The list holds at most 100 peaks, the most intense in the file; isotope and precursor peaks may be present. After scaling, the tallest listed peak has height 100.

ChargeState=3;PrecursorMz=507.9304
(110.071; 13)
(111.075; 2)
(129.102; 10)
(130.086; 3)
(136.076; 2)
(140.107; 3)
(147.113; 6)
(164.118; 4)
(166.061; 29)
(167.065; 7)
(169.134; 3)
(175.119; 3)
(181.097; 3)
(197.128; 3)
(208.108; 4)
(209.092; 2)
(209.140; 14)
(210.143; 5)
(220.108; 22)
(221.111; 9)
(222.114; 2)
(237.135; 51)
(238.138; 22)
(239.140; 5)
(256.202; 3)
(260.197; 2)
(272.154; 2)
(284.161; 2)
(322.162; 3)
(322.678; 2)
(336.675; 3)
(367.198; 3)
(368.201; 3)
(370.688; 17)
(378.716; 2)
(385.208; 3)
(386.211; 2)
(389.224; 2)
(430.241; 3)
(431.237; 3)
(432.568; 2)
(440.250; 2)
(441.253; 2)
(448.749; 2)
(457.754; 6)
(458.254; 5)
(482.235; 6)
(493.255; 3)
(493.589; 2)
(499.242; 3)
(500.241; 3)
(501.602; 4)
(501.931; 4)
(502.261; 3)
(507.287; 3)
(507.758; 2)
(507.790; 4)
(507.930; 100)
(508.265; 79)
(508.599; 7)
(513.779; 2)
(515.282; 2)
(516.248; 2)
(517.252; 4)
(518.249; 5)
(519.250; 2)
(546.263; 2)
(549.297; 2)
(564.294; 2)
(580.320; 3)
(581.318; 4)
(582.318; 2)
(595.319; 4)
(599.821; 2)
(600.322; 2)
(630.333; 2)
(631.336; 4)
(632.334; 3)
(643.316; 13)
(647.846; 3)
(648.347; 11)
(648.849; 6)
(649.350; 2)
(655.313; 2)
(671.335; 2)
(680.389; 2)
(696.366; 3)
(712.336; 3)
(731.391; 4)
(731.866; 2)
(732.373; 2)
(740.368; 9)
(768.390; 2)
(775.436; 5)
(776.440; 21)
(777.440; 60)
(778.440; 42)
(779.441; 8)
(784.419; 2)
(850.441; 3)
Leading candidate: RRTEEGPTLSYGR
Assignment confidence: 90%
Mods: none; Calculated monoisotopic mass: 1520.7696 Da; Precursor mass error: -0.1 ppm; Cleavages seen: 7 of 12; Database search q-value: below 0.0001; Source protein: Matrin-3 (MATR3, P43243); Residues: 148-160; Neutral mass: 1520.769 Da
Assignments: 507.930 (prec 3+); 508.265 (prec 3+ isotope); 508.599 (prec 3+ 2nd isotope); 482.235 (y4); 595.319 (y5); 336.675 (b5 2+); 712.336 (b6-NH3); 175.119 (y1); 696.366 (y6); 850.441 (y8); 564.294 (b10 2+); 136.076 (immonium Y); 272.154 (b4 2+); 655.313 (b5-NH3)

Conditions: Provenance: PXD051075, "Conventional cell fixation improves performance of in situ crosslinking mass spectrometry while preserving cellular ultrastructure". The study covers Escherichia coli and Homo sapiens. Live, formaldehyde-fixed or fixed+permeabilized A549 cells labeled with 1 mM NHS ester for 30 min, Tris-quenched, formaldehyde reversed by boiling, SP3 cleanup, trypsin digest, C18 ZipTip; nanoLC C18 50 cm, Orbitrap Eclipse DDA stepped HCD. Conditions of this sample: strain: A549; material: cells; treatment: no fixation; dose: 1 mM labeling reagent; time: 30 min labeling; medium: Ham's F-12K with 10% FBS. The digestion used trypsin. Fragmentation was carried out by HCD, with Orbitrap Eclipse as the instrument.